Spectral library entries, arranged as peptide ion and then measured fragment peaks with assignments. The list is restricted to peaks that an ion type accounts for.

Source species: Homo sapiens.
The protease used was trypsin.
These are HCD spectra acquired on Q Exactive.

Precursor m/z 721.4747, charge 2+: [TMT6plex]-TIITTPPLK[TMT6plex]
(230.17, 64.5) [tag ion]
(303.22, 12.0) [a1]
(331.22, 37.9) [b1]
(376.28, 29.0) [y1]
(416.31, 12.0) [a2]
(426.29, 4.9) [b2-18]
(444.30, 41.7) [b2]
(557.39, 28.1) [b3]
(586.41, 23.6) [y3]
(640.42, 6.6) [b4-18]
(658.43, 24.9) [b4]
(683.47, 100.0) [y4]
(741.47, 12.9) [b5-18]
(759.48, 17.7) [b5]
(784.51, 14.0) [y5]
(885.56, 11.9) [y6]
(998.64, 6.0) [y7]
Estimated confidence: 99%